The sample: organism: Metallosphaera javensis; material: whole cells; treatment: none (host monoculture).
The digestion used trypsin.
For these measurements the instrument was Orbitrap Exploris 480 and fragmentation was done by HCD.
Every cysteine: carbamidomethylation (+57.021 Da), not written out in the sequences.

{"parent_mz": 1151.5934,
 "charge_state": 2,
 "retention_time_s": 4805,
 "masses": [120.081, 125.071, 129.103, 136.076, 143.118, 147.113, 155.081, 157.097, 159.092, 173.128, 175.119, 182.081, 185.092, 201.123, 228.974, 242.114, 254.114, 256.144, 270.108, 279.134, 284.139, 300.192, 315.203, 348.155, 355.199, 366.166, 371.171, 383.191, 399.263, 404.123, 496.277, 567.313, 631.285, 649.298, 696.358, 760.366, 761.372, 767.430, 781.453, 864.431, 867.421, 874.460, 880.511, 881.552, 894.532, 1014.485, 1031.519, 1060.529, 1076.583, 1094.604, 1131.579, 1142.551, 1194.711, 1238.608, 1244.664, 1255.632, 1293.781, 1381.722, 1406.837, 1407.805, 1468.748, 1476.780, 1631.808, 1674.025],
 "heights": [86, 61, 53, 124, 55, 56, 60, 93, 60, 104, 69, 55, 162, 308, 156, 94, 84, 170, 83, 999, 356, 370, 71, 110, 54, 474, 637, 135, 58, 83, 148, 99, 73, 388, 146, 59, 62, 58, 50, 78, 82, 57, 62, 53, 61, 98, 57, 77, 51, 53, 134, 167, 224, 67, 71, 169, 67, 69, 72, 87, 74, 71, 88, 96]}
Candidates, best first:
* TVVVPGDLIAEGNFQIPWSPY - firm, 99%
Modified residues: none; Error: +1.8 ppm; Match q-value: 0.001; Precursor neutral mass: 2301.172 Da; Residues whose order the peaks leave open: T1-V2, P5-I9, A10-E11, G12-I16, P17-W18
Fragment matches: 279.134 y2 | 371.171 internal-PWS | 366.166 y3 | 649.298 y5 | 300.192 b3 | 284.139 internal-PW | 201.123 b2 | 256.144 internal-PW-CO | 185.092 internal-SP | 496.277 internal-PGDLI | 383.191 internal-PGDL | 136.076 immonium Y | 348.155 y3-H2O | 173.128 a2 | 567.313 internal-PGDLIA | 157.097 internal-SP-CO | 120.081 immonium F | 270.108 internal-PGD | 631.285 y5-H2O | 894.532 b9 | 159.092 immonium W | 155.081 internal-PG | 399.263 b4 | 182.081 y1 | 1094.604 b11